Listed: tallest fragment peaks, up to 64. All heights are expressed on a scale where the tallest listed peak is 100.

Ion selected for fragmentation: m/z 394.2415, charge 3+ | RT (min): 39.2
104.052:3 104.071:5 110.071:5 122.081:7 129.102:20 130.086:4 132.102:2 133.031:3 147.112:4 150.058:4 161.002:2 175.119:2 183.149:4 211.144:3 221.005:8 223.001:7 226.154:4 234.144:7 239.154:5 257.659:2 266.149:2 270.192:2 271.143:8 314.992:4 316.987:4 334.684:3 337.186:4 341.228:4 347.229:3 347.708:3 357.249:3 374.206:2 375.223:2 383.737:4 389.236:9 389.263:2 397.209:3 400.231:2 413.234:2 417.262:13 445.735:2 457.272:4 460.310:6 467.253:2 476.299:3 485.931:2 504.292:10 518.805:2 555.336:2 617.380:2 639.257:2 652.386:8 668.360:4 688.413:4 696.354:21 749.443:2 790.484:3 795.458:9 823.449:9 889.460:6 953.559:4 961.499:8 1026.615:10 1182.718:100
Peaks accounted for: {"M immonium": 104.052, "y1-H2O": 129.102, "y1-NH3": 130.086, "y1": 147.112, "b2-NH3": 211.144, "y2": 234.144, "y3": 347.229, "b3-NH3": 374.206, "y4": 460.310, "y7": 790.484, "y8": 953.559}
Proposed peptide: KVYAMKLLSK (fairly confident, 90%)
Mods: none
Calculated monoisotopic mass: 1179.7050 Da
Mass error: -1.9 ppm
Cleavages seen: 6 of 9
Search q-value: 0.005
Measured neutral mass: 1179.703 Da

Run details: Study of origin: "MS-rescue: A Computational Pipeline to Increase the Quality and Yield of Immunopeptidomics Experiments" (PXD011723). The sample was obtained from Homo sapiens. The spectra come from peptides that were not subjected to protease digestion. Acquisition was done on Orbitrap Fusion Lumos.